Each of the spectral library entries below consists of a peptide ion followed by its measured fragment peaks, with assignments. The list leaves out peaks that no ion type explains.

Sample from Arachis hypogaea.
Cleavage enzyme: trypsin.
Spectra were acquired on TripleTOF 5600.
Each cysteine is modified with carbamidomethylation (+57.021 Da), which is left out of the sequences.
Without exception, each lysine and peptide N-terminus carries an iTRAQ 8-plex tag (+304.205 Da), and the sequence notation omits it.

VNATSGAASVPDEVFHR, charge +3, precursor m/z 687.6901
110.069 999 immonium H
175.117 539 y1+
295.154 291 y2-NH3+
305.213 518 intact tag
312.174 214 y2+
404.280 955 b1+
441.211 331 y7-H2O++
459.247 191 y3+
518.316 458 b2+
558.311 291 y4+
589.357 484 b3+
605.315 216 y11-H2O++
672.395 289 b4-H2O+
816.456 353 b6-H2O+
817.448 226 b6-NH3+
834.473 640 b6+
877.502 268 a7+
905.507 186 b7+
998.518 257 y8+
1085.543 266 y9+
Match probability: 99%